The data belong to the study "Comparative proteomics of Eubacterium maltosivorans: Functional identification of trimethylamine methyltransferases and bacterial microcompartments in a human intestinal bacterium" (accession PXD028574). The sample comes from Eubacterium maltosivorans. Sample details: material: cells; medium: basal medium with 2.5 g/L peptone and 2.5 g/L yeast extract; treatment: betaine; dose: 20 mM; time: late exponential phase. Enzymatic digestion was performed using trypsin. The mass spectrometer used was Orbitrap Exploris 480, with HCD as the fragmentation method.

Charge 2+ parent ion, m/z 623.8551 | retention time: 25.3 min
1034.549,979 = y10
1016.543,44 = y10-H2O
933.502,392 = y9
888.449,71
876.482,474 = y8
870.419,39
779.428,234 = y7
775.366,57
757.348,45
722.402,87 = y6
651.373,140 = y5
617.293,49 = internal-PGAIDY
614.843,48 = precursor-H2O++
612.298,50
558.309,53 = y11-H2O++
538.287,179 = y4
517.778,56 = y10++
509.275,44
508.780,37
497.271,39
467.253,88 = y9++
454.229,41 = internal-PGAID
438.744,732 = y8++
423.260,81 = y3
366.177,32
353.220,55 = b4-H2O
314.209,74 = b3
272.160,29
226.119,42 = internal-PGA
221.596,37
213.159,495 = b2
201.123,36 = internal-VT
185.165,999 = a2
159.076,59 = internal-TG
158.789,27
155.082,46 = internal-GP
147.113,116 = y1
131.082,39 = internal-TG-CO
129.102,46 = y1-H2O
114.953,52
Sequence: LVTGPGAIDYIK, probability 99%
Modified residues: none; Elemental formula: C58H95N13O17; Calculated monoisotopic mass: 1245.6969 Da; Share of listed intensity explained: 91%; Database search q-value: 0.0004; Observed mass: 1245.696 Da; Order not fixed by the main ion series: L1-V2, Y10-I11